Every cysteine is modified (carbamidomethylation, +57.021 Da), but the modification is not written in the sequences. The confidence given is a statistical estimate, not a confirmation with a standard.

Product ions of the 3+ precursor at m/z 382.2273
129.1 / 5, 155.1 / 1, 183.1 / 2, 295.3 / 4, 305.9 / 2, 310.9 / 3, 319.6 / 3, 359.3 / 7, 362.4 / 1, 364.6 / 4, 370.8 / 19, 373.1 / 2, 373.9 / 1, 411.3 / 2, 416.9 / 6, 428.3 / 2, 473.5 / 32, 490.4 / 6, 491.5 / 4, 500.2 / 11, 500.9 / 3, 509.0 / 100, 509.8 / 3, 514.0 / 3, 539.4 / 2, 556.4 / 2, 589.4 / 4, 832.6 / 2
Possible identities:
  KAIDKVQQSK: 0.99
PTMs: none
Chemical formula: C49H89N15O16
Mass error: -1.0 ppm
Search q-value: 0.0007
Taxon: Staphylococcus aureus
Precursor neutral mass: 1143.660 Da
Order not fixed by the main ion series: Q7-K10
Annotation:
y4	490.4
y5	589.4
y6^2+	359.3
y7	832.6
y7^2+	416.9
y8^2+	473.5
y9^2+	509.0
b4	428.3
b5	556.4
y1-H2O	129.1
b2-NH3	183.1
b5-NH3	539.4
b9^2+ or y9-H2O^2+	500.2

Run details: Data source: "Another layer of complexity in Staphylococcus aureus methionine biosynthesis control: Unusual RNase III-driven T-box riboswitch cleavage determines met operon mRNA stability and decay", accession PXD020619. Sample origin: Staphylococcus aureus subsp. aureus str. Newman. Sample details: strain: Newman; material: cells; medium: chemically defined medium without methionine; treatment: methionine addition after methionine deprivation; dose: 10 mM methionine. Proteins were cut into peptides with trypsin. Low-resolution MS/MS; allow 0.5 m/z on fragment masses.